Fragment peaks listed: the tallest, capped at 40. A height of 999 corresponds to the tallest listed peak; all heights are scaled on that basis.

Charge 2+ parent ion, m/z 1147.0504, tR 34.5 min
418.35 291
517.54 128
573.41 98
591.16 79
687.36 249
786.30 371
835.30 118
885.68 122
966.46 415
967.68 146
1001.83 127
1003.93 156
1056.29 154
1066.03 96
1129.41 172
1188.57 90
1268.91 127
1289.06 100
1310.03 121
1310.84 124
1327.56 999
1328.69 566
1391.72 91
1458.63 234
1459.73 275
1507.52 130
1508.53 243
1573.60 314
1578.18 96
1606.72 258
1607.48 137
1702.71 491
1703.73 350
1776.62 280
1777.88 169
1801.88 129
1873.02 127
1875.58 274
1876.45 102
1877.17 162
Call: YQEAVEDMPC(pam)GNVVGLVGVDK, fair
Observed mass: 2292.086 Da
Ions assigned: 1327.56: y13 | 1328.69: y13 M+1 | 1702.71: y16 | 966.46: b8 | 786.30: y8 | 1703.73: y16 M+1 | 1573.60: y15 | 418.35: y4 | 1776.62: b16 | 1875.58: b17 | 1606.72: b14 | 687.36: y7 | 1458.63: y14 | 1056.29: y11 or y20-H2O²⁺ | 1507.52: b13 | 1801.88: y17 | 1001.83: y19²⁺ | 1873.02: y18 | 885.68: y9 | 835.30: b7 | 1876.45: b17 M+1 | 591.16: b5

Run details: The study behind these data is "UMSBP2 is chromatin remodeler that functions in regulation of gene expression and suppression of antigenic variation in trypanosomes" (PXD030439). Organism of origin: Trypanosoma brucei. The sample: material: cell lysate; treatment: affinity pull-down with TbUMSBP2 bait; extract: high-salt eluate, SDS-PAGE gel band, tryptic digest. Peptides were produced with trypsin as the protease. Acquisition: CID on LTQ Orbitrap. Fragments were measured at unit resolution, so match them within 0.5 m/z.